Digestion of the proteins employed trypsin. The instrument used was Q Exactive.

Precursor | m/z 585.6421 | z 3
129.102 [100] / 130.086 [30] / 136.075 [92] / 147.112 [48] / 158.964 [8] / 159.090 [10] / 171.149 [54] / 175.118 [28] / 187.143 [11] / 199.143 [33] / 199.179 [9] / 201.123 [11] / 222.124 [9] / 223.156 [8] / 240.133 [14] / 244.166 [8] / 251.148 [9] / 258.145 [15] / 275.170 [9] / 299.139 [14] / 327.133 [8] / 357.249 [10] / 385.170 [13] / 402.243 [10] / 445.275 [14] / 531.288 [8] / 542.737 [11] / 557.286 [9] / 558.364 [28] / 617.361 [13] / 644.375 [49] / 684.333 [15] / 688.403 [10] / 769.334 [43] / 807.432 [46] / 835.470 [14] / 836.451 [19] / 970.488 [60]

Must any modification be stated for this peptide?
No, none to report.

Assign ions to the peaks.
147.112 [y1 +K]; 275.170 [y2 +Q]; 445.275 [y4 +GL]; 558.364 [y5 +L]; 258.145 [b2 +KE]; 542.737 [b9^2]; 684.333 [b12^2 +LLG]; 129.102 [y1-18]; 130.086 [y1-17]; 240.133 [b2-18]

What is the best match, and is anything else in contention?
1) KEDLTMDNHLLGLQK (firm, 99%)